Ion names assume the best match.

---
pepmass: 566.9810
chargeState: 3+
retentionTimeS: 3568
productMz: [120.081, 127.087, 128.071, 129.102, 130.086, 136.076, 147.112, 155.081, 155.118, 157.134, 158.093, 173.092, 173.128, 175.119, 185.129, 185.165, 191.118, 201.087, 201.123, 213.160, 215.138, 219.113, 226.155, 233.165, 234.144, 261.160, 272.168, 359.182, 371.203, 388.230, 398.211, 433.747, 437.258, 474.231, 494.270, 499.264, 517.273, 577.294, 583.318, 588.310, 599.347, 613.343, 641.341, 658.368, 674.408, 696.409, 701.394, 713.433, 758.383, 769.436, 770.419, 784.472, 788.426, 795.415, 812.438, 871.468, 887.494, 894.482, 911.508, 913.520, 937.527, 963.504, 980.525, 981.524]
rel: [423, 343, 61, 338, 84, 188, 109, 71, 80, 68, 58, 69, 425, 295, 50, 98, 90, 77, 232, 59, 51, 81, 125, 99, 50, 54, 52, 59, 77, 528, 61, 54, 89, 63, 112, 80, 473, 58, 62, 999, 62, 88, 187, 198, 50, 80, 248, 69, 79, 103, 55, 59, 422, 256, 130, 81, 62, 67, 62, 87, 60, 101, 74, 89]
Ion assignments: 120.081 (imm. F), 157.134 (int(IA-CO)), 158.093 (y1-NH3), 173.092 (int(AE-CO)), 173.128 (a2), 175.119 (y1), 185.129 (int(IA)), 185.165 (int(LV-CO)), 201.087 (int(AE)), 201.123 (b2), 213.160 (int(LV)), 371.203 (y4-NH3), 388.230 (y4), 398.211 (b7-NH3++), 494.270 (b5), 499.264 (y5-H2O), 517.273 (y5), 583.318 (b11-NH3++), 588.310 (y6), 613.343 (a6), 641.341 (b6), 701.394 (y7), 770.419 (y8-H2O), 788.426 (y8), 795.415 (b7-NH3), 812.438 (b7), 887.494 (y9), 894.482 (b8-NH3), 911.508 (b8), 980.525 (b9-H2O), 981.524 (b9-H2O M+1)
Putative peptide: SLVHGFK[Carbamyl]VSIAEGGVR [high]
Molecular formula: C75H123N23O22 | Error: -0.1 ppm | Explained intensity: 65% | Bonds covered: 10 of 15 | From protein: Phosphate carrier protein, mitochondrial (DPMN_000466, A0A9D4MIA6) | Location: 78-93 | Observed mass: 1697.921 Da

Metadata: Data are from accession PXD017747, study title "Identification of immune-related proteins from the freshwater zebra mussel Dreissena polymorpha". The sample derives from Dreissena polymorpha. The digesting enzyme was trypsin. The spectra were recorded on Q Exactive HF.